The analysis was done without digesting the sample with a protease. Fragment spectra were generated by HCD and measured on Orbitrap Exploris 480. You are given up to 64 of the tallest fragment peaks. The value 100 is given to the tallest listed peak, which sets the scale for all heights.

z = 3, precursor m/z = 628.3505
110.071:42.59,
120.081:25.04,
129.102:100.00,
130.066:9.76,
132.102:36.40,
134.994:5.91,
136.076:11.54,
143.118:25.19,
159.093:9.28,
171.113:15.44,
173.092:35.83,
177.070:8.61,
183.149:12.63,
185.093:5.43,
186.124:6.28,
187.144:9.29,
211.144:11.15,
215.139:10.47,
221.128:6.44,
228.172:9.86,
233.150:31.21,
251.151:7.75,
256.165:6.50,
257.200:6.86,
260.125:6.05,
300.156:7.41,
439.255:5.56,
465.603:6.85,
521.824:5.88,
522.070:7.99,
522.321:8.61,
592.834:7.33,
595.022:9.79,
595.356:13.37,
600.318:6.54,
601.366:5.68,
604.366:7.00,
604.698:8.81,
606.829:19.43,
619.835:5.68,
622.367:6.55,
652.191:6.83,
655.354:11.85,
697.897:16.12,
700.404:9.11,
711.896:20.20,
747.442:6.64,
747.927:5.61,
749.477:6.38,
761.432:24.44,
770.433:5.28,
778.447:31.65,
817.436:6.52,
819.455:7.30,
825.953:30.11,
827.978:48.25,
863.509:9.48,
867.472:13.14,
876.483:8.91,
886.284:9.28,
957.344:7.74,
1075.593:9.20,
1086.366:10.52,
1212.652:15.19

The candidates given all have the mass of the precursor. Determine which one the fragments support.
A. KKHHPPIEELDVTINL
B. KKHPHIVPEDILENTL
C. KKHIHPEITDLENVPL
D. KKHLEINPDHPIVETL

Selected: D, KKHLEINPDHPIVETL. Count the b and y ions that match: 5 for A, 7 for B, 5 for C and 14 for D.

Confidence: 99%
Explained peaks:
132.102 → y(1)
233.150 → y(2)
257.200 → b(2)
129.102 → b(2) 2+
749.477 → b(6)
863.509 → b(7)
1075.593 → b(9)
1212.652 → b(10)
606.829 → b(10) 2+
655.354 → b(11) 2+
711.896 → b(12) 2+
761.432 → b(13) 2+
825.953 → b(14) 2+
876.483 → b(15) 2+
215.139 → y(2)-H2O
817.436 → b(14)-NH3 2+
867.472 → b(15)-H2O 2+
183.149 → int(PI-CO)
211.144 → int(PI)
251.151 → int(HL)
439.255 → int(PIVE)
110.071 → immonium H